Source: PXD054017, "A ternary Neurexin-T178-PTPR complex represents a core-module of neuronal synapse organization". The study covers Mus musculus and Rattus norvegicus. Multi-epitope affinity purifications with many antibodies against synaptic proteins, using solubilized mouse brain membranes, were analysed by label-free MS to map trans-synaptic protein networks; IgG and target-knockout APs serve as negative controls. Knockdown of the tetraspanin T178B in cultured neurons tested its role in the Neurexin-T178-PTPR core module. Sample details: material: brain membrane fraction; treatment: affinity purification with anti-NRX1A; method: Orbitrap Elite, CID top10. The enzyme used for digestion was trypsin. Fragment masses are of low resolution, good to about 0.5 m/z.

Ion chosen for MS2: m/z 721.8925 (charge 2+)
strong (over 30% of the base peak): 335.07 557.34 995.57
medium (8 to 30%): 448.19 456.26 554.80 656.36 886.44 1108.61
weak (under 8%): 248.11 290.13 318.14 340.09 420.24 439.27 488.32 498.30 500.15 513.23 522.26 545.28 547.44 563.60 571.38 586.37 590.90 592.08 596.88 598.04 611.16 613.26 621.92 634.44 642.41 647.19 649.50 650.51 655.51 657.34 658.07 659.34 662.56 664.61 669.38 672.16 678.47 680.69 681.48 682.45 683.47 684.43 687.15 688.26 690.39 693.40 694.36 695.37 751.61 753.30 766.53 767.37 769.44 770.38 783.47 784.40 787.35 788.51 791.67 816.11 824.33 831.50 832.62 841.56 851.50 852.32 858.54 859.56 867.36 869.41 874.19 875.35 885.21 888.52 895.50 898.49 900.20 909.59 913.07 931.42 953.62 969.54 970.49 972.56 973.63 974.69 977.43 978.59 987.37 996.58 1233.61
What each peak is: 456.26 = y_4, 557.34 = y_5 +T, 656.36 = y_6 +V, 784.40 = y_7 +Q, 898.49 = y_8 +N, 995.57 = y_9 +P, 498.30 = y_9^2, 1108.61 = y_10 +L, 554.80 = y_10^2, 335.07 = b_2 +[Carbamidomethyl]-YN, 448.19 = b_3 +L, 659.34 = b_5 +PN, 787.35 = b_6 +Q, 886.44 = b_7 +V, 987.37 = b_8 +T, 439.27 = y_4-NH3, 977.43 = y_9-H2O, 978.59 = y_9-NH3, 769.44 = b_6-H2O, 770.38 = b_6-NH3, 869.41 = b_7-NH3, 969.54 = b_8-H2O, 420.24 = a_3, 657.34 = y_6 13C, 788.51 = b_6 13C, 996.58 = y_9 13C
Proposed peptide: [Carbamidomethyl]-YNLPNQVTPLAR (70%)
Observed mass: 1441.770 Da